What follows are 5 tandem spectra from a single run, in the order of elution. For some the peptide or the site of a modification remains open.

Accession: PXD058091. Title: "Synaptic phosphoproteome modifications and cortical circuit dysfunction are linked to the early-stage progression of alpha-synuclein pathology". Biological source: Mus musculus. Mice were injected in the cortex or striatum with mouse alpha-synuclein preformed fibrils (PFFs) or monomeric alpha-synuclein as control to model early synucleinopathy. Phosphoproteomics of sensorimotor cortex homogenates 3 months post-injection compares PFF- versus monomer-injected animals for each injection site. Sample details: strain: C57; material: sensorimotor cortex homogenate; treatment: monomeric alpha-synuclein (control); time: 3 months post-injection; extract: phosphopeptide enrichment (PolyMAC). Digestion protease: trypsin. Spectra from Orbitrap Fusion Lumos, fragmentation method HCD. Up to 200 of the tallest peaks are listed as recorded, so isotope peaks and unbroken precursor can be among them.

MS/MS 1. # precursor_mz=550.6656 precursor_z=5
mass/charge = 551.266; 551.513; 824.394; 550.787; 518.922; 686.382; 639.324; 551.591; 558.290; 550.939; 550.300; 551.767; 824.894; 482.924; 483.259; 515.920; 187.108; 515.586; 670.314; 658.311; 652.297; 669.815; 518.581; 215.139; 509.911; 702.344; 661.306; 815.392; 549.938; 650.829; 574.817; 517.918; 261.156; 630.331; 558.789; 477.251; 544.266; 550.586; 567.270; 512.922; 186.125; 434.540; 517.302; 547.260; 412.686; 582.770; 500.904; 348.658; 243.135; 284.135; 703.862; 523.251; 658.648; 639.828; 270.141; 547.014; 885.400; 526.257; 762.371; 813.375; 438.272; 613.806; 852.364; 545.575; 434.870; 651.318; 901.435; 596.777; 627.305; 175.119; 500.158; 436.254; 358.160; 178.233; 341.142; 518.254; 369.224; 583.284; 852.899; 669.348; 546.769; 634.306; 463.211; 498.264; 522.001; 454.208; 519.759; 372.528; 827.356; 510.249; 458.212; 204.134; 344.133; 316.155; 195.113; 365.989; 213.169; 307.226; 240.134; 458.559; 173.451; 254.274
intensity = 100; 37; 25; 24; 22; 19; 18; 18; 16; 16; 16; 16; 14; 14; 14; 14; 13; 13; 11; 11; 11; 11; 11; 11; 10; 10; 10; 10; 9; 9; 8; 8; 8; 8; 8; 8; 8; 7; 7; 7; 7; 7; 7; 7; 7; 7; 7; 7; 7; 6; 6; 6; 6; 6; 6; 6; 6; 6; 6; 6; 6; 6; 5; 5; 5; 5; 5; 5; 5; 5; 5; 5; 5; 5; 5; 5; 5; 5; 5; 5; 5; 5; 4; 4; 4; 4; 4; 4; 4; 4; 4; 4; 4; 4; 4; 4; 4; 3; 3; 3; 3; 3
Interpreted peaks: 204.134 -> y2; 686.382 -> y6; 436.254 -> y8++; 558.290 -> y10++; 372.528 -> y10+++; 650.829 -> y12++; 523.251 -> b5; 652.297 -> b6; 852.364 -> b8; 596.777 -> b11++; 661.306 -> b12++; 545.575 -> b15+++; 186.125 -> y2-H2O; 187.108 -> y2-NH3; 669.348 -> y6-NH3; 613.806 -> y11-NH3++; 547.260 -> p-NH3^5; 483.259 -> int. PEKQ; 558.789 -> y10++ isotope
Sequence: (pyro)-QGKPEEEAKPDEQGQDEGKPEKQGK - 90%
Monoisotopic mass: 2748.2838 Da
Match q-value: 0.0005
Neutral mass: 2748.292 Da

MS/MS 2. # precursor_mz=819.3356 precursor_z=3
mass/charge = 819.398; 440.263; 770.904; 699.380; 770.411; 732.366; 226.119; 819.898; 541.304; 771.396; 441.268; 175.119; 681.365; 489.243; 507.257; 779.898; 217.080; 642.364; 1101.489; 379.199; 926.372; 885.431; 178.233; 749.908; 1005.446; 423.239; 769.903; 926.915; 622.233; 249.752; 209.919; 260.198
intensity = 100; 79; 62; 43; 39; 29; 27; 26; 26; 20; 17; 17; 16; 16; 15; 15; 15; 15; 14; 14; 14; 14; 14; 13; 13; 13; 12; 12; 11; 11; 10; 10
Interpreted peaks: 175.119 -> y1; 440.263 -> y4; 541.304 -> y5; 642.364 -> y6; 699.380 -> y7; 770.411 -> y8; 885.431 -> y9; 226.119 -> b3; 507.257 -> b6; 732.366 -> b9; 423.239 -> y4-NH3; 681.365 -> y7-H2O; 926.372 -> y19-H3PO4++; 489.243 -> b6-H2O; 379.199 -> int. PPPS; 441.268 -> y4 isotope
Sequence: AGPPPSPGAPS(ph)DDDDDDAGTTPPAR - 85% or other - 15%
Monoisotopic mass: 2454.9813 Da
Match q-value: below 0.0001
Neutral mass: 2454.985 Da

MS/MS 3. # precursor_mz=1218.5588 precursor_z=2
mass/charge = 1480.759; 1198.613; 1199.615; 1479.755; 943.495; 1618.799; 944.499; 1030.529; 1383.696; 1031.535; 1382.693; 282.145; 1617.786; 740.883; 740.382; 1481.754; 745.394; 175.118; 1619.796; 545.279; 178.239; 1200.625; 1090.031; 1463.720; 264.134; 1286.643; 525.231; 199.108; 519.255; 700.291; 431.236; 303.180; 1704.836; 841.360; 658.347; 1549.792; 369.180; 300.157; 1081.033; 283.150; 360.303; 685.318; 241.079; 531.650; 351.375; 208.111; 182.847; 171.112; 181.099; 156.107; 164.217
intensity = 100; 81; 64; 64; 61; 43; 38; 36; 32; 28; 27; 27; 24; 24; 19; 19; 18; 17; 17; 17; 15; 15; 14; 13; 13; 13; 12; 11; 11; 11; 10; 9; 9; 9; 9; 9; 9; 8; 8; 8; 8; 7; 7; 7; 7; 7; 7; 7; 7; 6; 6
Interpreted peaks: 175.118 -> y1; 303.180 -> y3; 431.236 -> y4; 545.279 -> y5; 745.394 -> y7; 943.495 -> y9; 1030.529 -> y10; 1198.613 -> y12; 1382.693 -> y14; 1479.755 -> y15; 740.382 -> y15++; 685.318 -> b8-H2O; 171.112 -> int. PT-CO; 181.099 -> int. PT-H2O; 199.108 -> int. PT; 264.134 -> int. PPS-H2O; 282.145 -> int. PPS; 300.157 -> int. PTT; 283.150 -> int. PPS isotope; 740.883 -> y15++ isotope; 944.499 -> y9 isotope; 1031.535 -> y10 isotope; 1199.615 -> y12 isotope; 1200.625 -> y12 2nd isotope; 1383.696 -> y14 isotope; 1480.759 -> y15 isotope; 1481.754 -> y15 2nd isotope
Sequence: AAPTTSSSSS(ph)PPSPASPTSLNQGAR - 35% or AAPTTSSS(ph)SSPPSPASPTSLNQGAR - 15% or AAPTTSS(ph)SSSPPSPASPTSLNQGAR - 10% or AAPTTS(ph)SSSSPPSPASPTSLNQGAR - 10% or other - 30%
These differ only in where the modification sits.
Neutral mass: 2435.103 Da

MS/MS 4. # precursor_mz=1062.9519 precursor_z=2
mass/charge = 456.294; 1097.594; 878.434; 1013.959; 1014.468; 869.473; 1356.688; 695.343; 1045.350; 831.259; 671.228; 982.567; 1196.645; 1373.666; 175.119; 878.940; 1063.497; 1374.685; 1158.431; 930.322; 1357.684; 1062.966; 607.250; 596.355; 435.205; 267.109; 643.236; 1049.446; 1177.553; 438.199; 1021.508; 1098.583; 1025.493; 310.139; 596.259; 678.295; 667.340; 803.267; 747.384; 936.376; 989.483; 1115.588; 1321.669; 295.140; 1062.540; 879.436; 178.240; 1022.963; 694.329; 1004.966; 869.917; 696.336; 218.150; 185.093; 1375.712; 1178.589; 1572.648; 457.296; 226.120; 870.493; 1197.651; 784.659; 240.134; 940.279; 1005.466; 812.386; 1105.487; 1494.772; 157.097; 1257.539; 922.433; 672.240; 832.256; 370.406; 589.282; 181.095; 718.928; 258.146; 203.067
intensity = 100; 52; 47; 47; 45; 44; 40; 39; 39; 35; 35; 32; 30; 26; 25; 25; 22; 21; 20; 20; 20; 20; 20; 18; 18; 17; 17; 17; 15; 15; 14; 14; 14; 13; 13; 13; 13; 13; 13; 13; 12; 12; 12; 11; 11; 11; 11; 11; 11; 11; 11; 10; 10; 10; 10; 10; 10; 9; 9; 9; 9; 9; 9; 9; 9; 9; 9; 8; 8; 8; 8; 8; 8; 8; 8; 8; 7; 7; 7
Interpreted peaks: 175.119 -> y1; 456.294 -> y4; 694.329 -> y6; 203.067 -> b2; 671.228 -> b6; 831.259 -> b7; 930.322 -> b8; 1045.350 -> b9; 1158.431 -> b10; 596.355 -> y6-H3PO4; 982.567 -> y10-H3PO4; 1097.594 -> y11-H3PO4; 1177.553 -> y11-H2O; 589.282 -> y11-H2O++; 1356.688 -> y13-H3PO4; 747.384 -> y14-H3PO4++; 643.236 -> a6; 803.267 -> a7; 1013.959 -> p-H3PO4++; 157.097 -> int. VG; 267.109 -> int. EH; 457.296 -> y4 isotope; 832.256 -> b7 isotope; 1014.468 -> p-H3PO4++ isotope; 1357.684 -> y13-H3PO4 isotope
Sequence: DSSDEHC(cam)VDISSVGT(ph)PLAR - 98%
Monoisotopic mass: 2123.8831 Da
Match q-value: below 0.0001
Neutral mass: 2123.889 Da

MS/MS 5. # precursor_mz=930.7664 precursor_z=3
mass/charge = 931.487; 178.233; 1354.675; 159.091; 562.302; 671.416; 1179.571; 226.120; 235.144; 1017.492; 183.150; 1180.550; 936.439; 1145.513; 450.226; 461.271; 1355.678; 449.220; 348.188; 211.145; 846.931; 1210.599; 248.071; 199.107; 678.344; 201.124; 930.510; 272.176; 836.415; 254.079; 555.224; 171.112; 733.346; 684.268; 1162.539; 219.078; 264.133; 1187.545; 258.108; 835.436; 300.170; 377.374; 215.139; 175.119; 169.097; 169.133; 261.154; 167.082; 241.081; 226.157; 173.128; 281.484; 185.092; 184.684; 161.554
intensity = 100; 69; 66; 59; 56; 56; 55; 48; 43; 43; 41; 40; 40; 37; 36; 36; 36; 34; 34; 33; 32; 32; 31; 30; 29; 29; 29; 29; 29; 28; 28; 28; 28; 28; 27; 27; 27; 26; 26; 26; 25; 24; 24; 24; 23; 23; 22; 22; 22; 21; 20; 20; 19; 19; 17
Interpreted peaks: 261.154 -> y2; 348.188 -> y3; 461.271 -> y4; 671.416 -> y6; 1162.539 -> y10; 449.220 -> b3; 562.302 -> b4; 1145.513 -> y10-NH3; 1354.675 -> y12-H2O; 235.144 -> a2; 159.091 -> imm(W); 1355.678 -> y12-H2O isotope
Sequence: YVWLVY(ph)EQEQPLSC(cam)DEPILSNK - 55% or YVWLVYEQEQPLS(ph)C(cam)DEPILSNK - 35%
These differ only in where the modification sits.
Neutral mass: 2789.277 Da